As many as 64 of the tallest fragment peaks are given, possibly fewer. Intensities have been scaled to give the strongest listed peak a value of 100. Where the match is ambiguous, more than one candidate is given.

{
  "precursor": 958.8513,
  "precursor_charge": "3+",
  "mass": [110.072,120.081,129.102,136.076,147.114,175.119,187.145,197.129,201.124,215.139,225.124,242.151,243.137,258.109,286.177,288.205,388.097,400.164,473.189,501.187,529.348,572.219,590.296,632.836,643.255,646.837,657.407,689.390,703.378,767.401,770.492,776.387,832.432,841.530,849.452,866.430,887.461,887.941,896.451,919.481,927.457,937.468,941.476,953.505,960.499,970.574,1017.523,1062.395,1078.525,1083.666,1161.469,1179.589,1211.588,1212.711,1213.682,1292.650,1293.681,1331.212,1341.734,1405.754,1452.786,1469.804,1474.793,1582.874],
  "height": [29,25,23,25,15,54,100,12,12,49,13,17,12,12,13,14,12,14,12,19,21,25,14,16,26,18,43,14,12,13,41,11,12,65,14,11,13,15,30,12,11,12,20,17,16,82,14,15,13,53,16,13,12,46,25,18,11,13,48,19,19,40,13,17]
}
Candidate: TLAEEQHKNQLLQEELEALQLQLR
ID confidence: very high
Competing matches: n/a
Explained intensity: 67% | Bond coverage: 16 of 23 | Observed mass: 2873.532 Da
Marked peaks:
mz,ion
110.072,imm H
175.119,y1+
187.145,a2+
197.129,b2-H2O+
215.139,b2+
225.124,int EL-H2O
242.151,int QL
243.137,int EL
258.109,int EQ
286.177,b3+
288.205,y2+
529.348,y4+
590.296,b10++
646.837,b11++
657.407,y5+
703.378,b12++
767.401,b13++
770.492,y6+
841.530,y7+
887.941,b15-NH3++
896.451,b15++
919.481,b8-H2O+
937.468,b8+
970.574,y8+
1017.523,b17++
1083.666,y9+
1179.589,b10+
1212.711,y10+
1292.650,b11+
1341.734,y11+
1405.754,b12+
1452.786,y12-NH3+
1469.804,y12+
1582.874,y13+

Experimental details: Material from Homo sapiens was analysed. The sample: material: integrin adhesion complexes from keratinocytes; time: 72 h culture; extract: DTBP-crosslinked integrin adhesion complex isolation, in-gel trypsin digestion. Protein digestion was performed with trypsin. Data were collected on Q Exactive HF.